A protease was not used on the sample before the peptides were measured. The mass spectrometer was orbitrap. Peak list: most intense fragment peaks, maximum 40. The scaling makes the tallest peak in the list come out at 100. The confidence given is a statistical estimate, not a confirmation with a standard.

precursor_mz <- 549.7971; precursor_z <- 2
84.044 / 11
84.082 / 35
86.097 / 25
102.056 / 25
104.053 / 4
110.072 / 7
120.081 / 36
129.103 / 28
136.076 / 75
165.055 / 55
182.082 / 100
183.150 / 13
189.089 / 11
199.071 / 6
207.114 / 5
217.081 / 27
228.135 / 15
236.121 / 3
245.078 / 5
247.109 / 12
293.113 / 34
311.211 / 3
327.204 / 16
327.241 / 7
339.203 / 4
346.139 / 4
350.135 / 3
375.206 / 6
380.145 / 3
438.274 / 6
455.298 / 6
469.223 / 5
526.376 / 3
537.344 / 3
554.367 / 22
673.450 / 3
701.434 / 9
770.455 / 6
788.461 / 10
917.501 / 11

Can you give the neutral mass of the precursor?
From (m/z − 1.00728) × 2 we get 1097.580 Da.

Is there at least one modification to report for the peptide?
No.

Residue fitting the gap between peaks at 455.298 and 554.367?
It works out to 99.069, which fits valine (V) (residue mass 99.068).

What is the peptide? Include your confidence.
- KVVQVFSEY - very high

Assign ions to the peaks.
182.082,y1
136.076,immonium Y
120.081,immonium F
84.082,immonium K-17
293.113,y2-18
217.081,int(SE)
102.056,immonium E
554.367,b5
327.204,int(VVQ)
228.135,int(VQ)
917.501,b8
84.044,immonium E-18
189.089,int(SE-28)
788.461,b7
701.434,b6
327.241,b3
438.274,b4-17
199.071,int(SE-18)
770.455,b7-18
455.298,b4
380.145,y3-18
537.344,b5-17

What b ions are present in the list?
b3, b4, b5, b6, b7 and b8.

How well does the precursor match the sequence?
The theoretical m/z is 549.7951, which gives an error of +3.6 ppm.

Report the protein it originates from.
AP-1 complex subunit mu-1 (AP1M1, Q9BXS5), residues 86 to 94.